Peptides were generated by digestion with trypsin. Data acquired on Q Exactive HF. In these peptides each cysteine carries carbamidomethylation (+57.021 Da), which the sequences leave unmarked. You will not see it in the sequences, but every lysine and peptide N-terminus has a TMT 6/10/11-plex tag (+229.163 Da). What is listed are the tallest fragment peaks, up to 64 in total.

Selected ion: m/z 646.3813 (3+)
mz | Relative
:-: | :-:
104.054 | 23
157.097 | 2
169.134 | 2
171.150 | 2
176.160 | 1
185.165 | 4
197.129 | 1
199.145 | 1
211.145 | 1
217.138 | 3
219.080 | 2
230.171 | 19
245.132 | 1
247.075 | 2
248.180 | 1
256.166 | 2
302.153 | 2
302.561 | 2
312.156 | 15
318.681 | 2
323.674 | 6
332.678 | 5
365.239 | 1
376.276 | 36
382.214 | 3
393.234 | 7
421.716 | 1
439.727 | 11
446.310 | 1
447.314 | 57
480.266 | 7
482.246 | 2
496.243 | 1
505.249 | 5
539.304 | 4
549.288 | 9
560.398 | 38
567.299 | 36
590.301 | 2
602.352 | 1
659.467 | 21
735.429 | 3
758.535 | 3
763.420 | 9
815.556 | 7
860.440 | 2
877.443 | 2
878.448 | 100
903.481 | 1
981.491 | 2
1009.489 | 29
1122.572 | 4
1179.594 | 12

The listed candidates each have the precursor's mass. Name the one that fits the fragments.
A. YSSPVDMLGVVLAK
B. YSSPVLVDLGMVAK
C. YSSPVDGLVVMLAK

YSSPVDMLGVVLAK, choice A. b and y ions matched: 14 for A, 6 for B and 8 for C.

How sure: 99%
Ions assigned: 376.28 [y1 +K], 447.31 [y2 +A], 560.40 [y3 +L], 659.47 [y4 +V], 758.54 [y5 +V], 815.56 [y6 +G], 393.23 [b1 +Y], 480.27 [b2 +S], 567.30 [b3 +S], 763.42 [b5 +PV], 878.45 [b6 +D], 1009.49 [b7 +M], 1122.57 [b8 +L], 1179.59 [b9 +G], 549.29 [b3-H2O], 860.44 [b6-H2O], 365.24 [a1], 539.30 [a3], 735.43 [a5], 981.49 [a7], 157.10 [GV internal], 169.13 [PV-CO internal], 171.15 [VV-CO internal], 197.13 [PV internal], 199.15 [VV internal], 217.14 [ML-CO internal], 219.08 [DM-CO internal], 245.13 [ML internal], 247.08 [DM internal], 256.17 [GVV internal], 302.15 [MLG internal], 312.16 [PVD internal], 104.05 [M immonium], 230.17 [cleaved tag]